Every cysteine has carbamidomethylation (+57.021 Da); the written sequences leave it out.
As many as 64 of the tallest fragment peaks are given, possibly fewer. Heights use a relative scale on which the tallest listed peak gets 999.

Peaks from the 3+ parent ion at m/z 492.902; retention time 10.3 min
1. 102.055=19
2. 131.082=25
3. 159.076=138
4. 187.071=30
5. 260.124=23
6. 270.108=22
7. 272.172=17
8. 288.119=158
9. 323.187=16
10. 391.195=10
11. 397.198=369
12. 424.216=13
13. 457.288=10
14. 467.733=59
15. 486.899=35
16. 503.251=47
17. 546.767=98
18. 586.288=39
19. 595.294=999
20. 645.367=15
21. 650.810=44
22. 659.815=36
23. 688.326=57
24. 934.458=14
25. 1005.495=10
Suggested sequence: TGEPSASSDSTGKPR
P(correct): 99%
Modifications: none | Formula: C58H97N19O26 | Theoretical neutral mass: 1475.6852 Da | Share of listed intensity explained: 100% | Precursor neutral mass: 1475.684 Da
Fragment matches:
102.055 → imm E
131.082 → a2
159.076 → b2
187.071 → int. GE
260.124 → a3
270.108 → b3-H2O
272.172 → y2
288.119 → b3
323.187 → y6++
397.198 → y12+++
424.216 → y8++
457.288 → y4
467.733 → y9++
486.899 → parent-H2O+++
503.251 → y10++
546.767 → y11++
586.288 → y12-H2O++
595.294 → y12++
645.367 → y6
650.810 → y13-H2O++
659.815 → y13++
688.326 → y14++
934.458 → y9
1005.495 → y10

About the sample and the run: Sample details: run type: standard. Spectra were acquired by HCD fragmentation. Material: synthetic peptides.